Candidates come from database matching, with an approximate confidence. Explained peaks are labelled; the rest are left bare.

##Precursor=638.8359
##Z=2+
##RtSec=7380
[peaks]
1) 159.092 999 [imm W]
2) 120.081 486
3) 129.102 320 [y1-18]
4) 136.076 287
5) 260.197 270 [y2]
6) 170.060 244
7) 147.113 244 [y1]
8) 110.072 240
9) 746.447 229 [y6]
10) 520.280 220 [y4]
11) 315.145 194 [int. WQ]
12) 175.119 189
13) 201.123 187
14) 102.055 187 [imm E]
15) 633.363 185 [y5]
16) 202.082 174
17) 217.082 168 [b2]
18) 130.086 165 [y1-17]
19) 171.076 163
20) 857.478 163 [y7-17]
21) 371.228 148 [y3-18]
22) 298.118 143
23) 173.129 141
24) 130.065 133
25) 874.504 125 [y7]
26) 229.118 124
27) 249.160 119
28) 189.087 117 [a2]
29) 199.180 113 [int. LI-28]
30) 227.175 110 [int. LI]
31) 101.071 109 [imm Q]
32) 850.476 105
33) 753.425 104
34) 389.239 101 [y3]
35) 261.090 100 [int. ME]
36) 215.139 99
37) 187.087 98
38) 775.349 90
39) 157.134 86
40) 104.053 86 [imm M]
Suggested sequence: TDWQLIMELK, near certain
Modified residues: none
Elemental formula: C58H93N13O17S
Calculated mass: 1275.6533 Da
Precursor mass error: +3.1 ppm
Share of listed intensity explained: 58%
Backbone bonds with an ion: 8 of 9
From protein: Eukaryotic translation initiation factor 5B (eif5b, A0A8C4DPE4)
Location: 1187-1196
Protein's organism: Dicentrarchus labrax
Residues the ladder does not order: T1-D2

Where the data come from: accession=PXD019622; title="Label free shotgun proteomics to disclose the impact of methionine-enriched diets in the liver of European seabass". Source organism: Dicentrarchus labrax. Recorded for this sample: material: liver; time: 85 days of feeding. For digestion, trypsin was used. Instrument = Q Exactive.